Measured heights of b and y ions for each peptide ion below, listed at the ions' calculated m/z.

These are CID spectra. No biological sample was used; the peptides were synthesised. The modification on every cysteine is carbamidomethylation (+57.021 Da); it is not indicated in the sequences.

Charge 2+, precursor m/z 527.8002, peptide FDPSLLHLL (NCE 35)
(245.186) 1 <y2>
(263.103) 15 <b2>
(382.245) 4 <y3>
(396.753) 100 <y7++>
(454.266) 2 <y8++>
(462.253) 4 <b8++>
(495.329) 4 <y4>
(560.271) 3 <b5>
(608.413) 1 <y5>
(673.356) 3 <b6>
(695.445) 2 <y6>
(792.498) 37 <y7>
(810.414) 1 <b7>
(923.499) 1 <b8>

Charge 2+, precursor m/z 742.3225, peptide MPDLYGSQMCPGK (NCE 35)
(301.187) 31 <y3>
(344.127) 17 <b3>
(432.689) 6 <y8++>
(457.212) 17 <b4>
(461.218) 25 <y4>
(514.220) 11 <y9++>
(570.762) 6 <y10++>
(592.258) 25 <y5>
(620.275) 39 <b5>
(628.276) 11 <y11++>
(676.802) 100 <y12++>
(677.296) 53 <b6>
(720.317) 44 <y6>
(807.349) 22 <y7>
(864.370) 92 <y8>
(892.387) 8 <b8>
(1023.427) 14 <b9>
(1027.434) 75 <y9>
(1140.518) 19 <y10>
(1183.458) 31 <b10>
(1255.545) 17 <y11>
(1337.532) 6 <b12>
(1352.597) 8 <y12>

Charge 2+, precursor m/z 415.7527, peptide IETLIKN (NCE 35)
(133.061) 17 <y1>
(243.134) 58 <b2>
(244.166) 5 <y4++>
(261.156) 12 <y2>
(344.182) 9 <b3>
(349.726) 3 <b6++>
(359.211) 12 <y6++>
(374.240) 14 <y3>
(457.266) 8 <b4>
(487.324) 11 <y4>
(570.350) 30 <b5>
(588.372) 100 <y5>
(698.445) 34 <b6>
(717.414) 8 <y6>

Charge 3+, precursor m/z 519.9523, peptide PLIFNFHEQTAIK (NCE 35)
(211.144) 8 <b2>
(324.228) 2 <b3>
(413.725) 3 <y7++>
(435.237) 2 <b7++>
(487.259) 2 <y8++>
(544.280) 3 <y9++>
(560.340) 1 <y5>
(614.311) 2 <b10++>
(617.814) 13 <y10++>
(649.830) 2 <b11++>
(674.356) 100 <y11++>
(689.383) 4 <y6>
(730.898) 25 <y12++>
(732.408) 4 <b6>
(826.442) 2 <y7>

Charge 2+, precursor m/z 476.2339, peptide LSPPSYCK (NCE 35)
(201.123) 6 <b2>
(376.176) 100 <y6++>
(654.292) 2 <y5>
(751.344) 17 <y6>

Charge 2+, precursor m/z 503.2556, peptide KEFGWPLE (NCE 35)
(148.060) 3 <y1>
(261.145) 3 <y2>
(358.197) 85 <y3>
(373.187) 7 <b6++>
(405.213) 3 <b3>
(429.729) 4 <b7++>
(462.235) 2 <b4>
(544.277) 1 <y4>
(601.298) 2 <y5>
(648.314) 100 <b5>
(745.367) 2 <b6>
(748.366) 3 <y6>
(858.451) 22 <b7>

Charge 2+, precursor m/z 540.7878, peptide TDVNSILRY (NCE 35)
(182.081) 27 <y1>
(217.082) 18 <b2>
(316.150) 15 <b3>
(326.195) 1 <y5++>
(338.182) 40 <y2>
(383.216) 2 <y6++>
(430.193) 16 <b4>
(432.751) 21 <y7++>
(450.251) 100 <b8++>
(451.266) 60 <y3>
(490.264) 2 <y8++>
(517.225) 14 <b5>
(564.350) 26 <y4>
(630.309) 17 <b6>
(651.382) 39 <y5>
(743.393) 14 <b7>
(765.425) 67 <y6>
(864.494) 41 <y7>
(899.495) 87 <b8>
(979.521) 2 <y8>

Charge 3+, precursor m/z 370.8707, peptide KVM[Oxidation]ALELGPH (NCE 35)
(156.077) 9 <y1>
(212.121) 34 <y4++>
(223.625) 2 <b4++>
(228.171) 1 <b2>
(253.130) 6 <y2>
(276.642) 10 <y5++>
(280.167) 57 <b5++>
(310.151) 89 <y3>
(333.184) 3 <y6++>
(344.689) 78 <b6++>
(375.206) 7 <b3>
(401.231) 65 <b7++>
(423.235) 100 <y4>
(429.741) 12 <b8++>
(442.221) 16 <y8++>
(446.243) 45 <b4>
(478.268) 3 <b9++>
(491.755) 2 <y9++>
(552.278) 54 <y5>
(559.327) 35 <b5>
(688.370) 55 <b6>

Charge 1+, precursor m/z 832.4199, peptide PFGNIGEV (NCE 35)
(245.128) 3 <b2>
(302.150) 8 <b3>
(304.150) 2 <y3>
(416.193) 44 <b4>
(417.234) 5 <y4>
(529.277) 74 <b5>
(531.277) 4 <y5>
(586.298) 9 <b6>
(588.299) 17 <y6>
(715.341) 100 <b7>
(735.367) 4 <y7>

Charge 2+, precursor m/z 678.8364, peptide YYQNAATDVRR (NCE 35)
(323.685) 1 <y5++>
(327.134) 10 <b2>
(331.220) 3 <y2>
(394.722) 9 <y7++>
(430.288) 100 <y3>
(451.744) 6 <y8++>
(455.193) 10 <b3>
(515.773) 18 <y9++>
(545.315) 13 <y4>
(569.235) 11 <b4>
(591.781) 5 <b10++>
(597.305) 19 <y10++>
(640.273) 23 <b5>
(646.363) 48 <y5>
(711.310) 11 <b6>
(717.400) 7 <y6>
(788.437) 6 <y7>
(812.357) 3 <b7>
(902.480) 13 <y8>
(927.384) 33 <b8>
(1026.453) 2 <b9>
(1030.539) 1 <y9>
(1182.554) 34 <b10>

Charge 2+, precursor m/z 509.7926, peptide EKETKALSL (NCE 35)
(219.134) 57 <y2>
(387.187) 14 <b3>
(444.245) 29 <b8++>
(445.271) 57 <y8++>
(531.350) 14 <y5>
(632.398) 43 <y6>
(761.440) 100 <y7>
(800.451) 29 <b7>

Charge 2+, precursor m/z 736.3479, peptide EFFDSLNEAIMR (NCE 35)
(277.118) 12 <b2>
(306.159) 40 <y2>
(419.243) 40 <y3>
(424.187) 7 <b3>
(467.245) 5 <y8++>
(490.281) 100 <y4>
(524.758) 19 <y9++>
(539.214) 9 <b4>
(598.292) 67 <y10++>
(619.323) 58 <y5>
(626.246) 9 <b5>
(671.827) 16 <y11++>
(846.450) 49 <y7>
(853.373) 12 <b7>
(933.482) 58 <y8>
(982.415) 19 <b8>
(1048.509) 53 <y9>
(1053.452) 12 <b9>
(1166.536) 16 <b10>
(1195.578) 26 <y10>
(1297.577) 14 <b11>

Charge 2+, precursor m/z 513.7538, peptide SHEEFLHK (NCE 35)
(225.098) 87 <b2>
(284.172) 11 <y2>
(315.630) 2 <b5++>
(337.187) 4 <y5++>
(354.141) 22 <b3>
(372.172) 2 <b6++>
(397.256) 7 <y3>
(401.708) 13 <y6++>
(440.701) 31 <b7++>
(470.238) 31 <y7++>
(483.183) 30 <b4>
(544.324) 17 <y4>
(630.252) 11 <b5>
(673.367) 27 <y5>
(743.336) 30 <b6>
(802.409) 100 <y6>
(880.395) 32 <b7>

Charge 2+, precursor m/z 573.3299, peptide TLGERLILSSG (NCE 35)
(215.139) 27 <b2>
(250.103) 20 <y3>
(272.160) 5 <b3>
(279.156) 3 <b5++>
(363.187) 24 <y4>
(373.232) 3 <y7++>
(392.240) 7 <b7++>
(401.203) 5 <b4>
(448.782) 14 <b8++>
(466.264) 14 <y9++>
(476.271) 8 <y5>
(492.298) 19 <b9++>
(522.806) 7 <y10++>
(535.814) 100 <b10++>
(557.304) 17 <b5>
(670.388) 10 <b6>
(745.457) 8 <y7>
(783.472) 83 <b7>
(874.499) 3 <y8>
(896.556) 88 <b8>
(931.521) 71 <y9>
(983.588) 27 <b9>